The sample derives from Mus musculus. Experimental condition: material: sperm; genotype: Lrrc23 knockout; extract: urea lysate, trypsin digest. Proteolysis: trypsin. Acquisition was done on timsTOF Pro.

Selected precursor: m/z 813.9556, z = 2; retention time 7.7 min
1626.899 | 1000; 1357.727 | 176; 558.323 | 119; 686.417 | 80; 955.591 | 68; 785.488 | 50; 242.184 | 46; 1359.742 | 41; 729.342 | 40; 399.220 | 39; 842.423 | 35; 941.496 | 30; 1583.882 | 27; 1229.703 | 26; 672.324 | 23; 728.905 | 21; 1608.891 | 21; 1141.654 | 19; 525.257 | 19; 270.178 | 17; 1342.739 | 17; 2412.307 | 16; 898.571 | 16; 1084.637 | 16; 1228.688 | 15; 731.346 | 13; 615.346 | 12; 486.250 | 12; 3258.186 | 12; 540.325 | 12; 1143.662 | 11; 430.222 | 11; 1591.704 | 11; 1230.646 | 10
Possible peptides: {"(+57.02)-LVESGEGLVKPGGSLK": "85%"}
Modifications: carbamidomethylation on the N-terminus
Formula: C71H123N19O24
Precursor error: -1.3 ppm
Explained intensity: 88%
Bond coverage: 10 of 15
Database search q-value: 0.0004
Measured neutral mass: 1625.897 Da
Order not shown by the fragments: P11-K16
Fragment annotation: 242.184 = a2; 270.178 = b2; 399.220 = b3; 486.250 = b4; 558.323 = y6; 672.324 = b6; 686.417 = y7; 728.905 = y15^2+; 729.342 = b7; 785.488 = y8; 842.423 = b8; 898.571 = y9; 941.496 = b9; 955.591 = y10; 1084.637 = y11; 1141.654 = y12; 1228.688 = y13; 1357.727 = y14; 1626.899 = prec